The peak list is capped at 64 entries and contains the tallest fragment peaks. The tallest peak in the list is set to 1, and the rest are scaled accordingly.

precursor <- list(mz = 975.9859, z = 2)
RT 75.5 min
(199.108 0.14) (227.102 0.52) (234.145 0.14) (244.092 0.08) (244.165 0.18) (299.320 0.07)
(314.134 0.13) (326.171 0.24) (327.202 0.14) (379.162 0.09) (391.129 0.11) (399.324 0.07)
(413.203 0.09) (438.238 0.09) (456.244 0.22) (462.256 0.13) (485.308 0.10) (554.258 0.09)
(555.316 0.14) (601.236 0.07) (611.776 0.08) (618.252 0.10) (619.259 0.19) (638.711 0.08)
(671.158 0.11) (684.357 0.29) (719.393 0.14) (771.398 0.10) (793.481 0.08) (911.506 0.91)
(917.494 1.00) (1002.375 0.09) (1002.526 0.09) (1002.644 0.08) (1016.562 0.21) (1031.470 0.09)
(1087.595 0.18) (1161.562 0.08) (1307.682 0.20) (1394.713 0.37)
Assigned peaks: 917.494 y8, 1394.713 y13, 684.357 int. PTKEVE, 326.171 int. PEV, 456.244 int. PTKE, 1016.562 y9, 1307.682 y12, 1087.595 y10, 234.145 y2, 327.202 int. PTK, 555.316 int. PTKEV, 719.393 y6, 314.134 int. SPE, 462.256 y4, 379.162 int. SGYA, 413.203 int. SPEV
Rank 1: GSSPEVSGYAVPTKEVESK [0.90]
Mods: none | Molecular formula: C84H135N21O32 | Calculated mass: 1949.9582 Da | Mass error: -0.5 ppm | Backbone bonds with an ion: 8 of 18 | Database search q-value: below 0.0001 | Protein: Bacteriochlorophyll c-binding protein (csmA, P0A314) | Position in protein: 58-76 | Protein's organism: Chlorobaculum tepidum | Stretches of unproven order: G1-V6, G8-Y9, P12-T13, K14-E15, V16-E17, S18-K19

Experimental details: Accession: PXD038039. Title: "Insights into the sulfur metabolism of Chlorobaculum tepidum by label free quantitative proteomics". The sample was sourced from Chlorobaculum tepidum TLS. The sample: material: whole cell lysate; time: 40 hours post incubation. Digest: trypsin. Ions fragmented via HCD.